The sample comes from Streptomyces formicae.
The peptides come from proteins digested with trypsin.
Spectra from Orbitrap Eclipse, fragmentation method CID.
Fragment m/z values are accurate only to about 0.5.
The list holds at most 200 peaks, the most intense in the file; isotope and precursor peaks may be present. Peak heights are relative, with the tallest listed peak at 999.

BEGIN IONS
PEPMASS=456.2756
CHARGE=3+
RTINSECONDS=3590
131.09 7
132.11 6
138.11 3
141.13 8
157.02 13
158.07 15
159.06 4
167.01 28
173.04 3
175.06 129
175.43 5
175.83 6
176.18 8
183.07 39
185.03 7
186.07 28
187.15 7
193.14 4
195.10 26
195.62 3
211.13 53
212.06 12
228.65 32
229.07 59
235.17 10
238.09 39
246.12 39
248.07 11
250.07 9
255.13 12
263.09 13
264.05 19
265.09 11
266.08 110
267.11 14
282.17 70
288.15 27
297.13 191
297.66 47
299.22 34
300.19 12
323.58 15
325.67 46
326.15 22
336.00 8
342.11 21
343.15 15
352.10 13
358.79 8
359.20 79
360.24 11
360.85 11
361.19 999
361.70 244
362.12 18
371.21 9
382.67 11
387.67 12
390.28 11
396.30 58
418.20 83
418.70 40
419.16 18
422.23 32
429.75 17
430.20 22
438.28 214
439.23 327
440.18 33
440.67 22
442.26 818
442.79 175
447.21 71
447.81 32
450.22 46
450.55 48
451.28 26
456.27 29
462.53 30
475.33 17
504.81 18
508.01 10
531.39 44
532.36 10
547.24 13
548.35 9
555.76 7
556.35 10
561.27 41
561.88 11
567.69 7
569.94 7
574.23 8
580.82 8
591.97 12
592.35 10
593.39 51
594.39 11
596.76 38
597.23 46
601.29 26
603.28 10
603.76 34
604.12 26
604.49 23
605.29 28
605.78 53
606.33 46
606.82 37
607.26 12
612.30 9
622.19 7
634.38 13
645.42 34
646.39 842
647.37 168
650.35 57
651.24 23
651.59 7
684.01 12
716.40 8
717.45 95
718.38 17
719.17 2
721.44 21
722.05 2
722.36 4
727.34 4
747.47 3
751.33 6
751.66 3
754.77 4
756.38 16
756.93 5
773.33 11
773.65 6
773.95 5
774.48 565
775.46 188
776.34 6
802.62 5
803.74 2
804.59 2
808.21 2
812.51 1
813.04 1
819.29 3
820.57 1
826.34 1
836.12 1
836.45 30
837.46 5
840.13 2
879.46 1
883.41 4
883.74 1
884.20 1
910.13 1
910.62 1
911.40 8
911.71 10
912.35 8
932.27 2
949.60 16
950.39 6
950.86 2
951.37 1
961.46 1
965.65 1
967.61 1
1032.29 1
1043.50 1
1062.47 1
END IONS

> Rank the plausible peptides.
[+304.2071]-ILDAGHPLAR
Match probability: 99%

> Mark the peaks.
361.19: y7^2+
646.39: b3
774.48: b5
439.23: y4-NH3
438.28: y4-H2O
297.13: y5^2+
775.46: b5 13C
647.37: b3 13C
175.06: y1
266.08: b2^2+
717.45: b4
418.20: b1
359.20: y3
650.35: y6
593.39: y5
325.67: y6^2+
531.39: b2
561.27: b8^2+
418.70: y8^2+
246.12: y2
440.18: y4-NH3 13C
228.65: y4^2+
836.45: y8
651.24: y6 13C
721.44: y7
718.38: b4 13C
360.24: y3 13C
594.39: y5 13C
532.36: b2 13C
837.46: y8 13C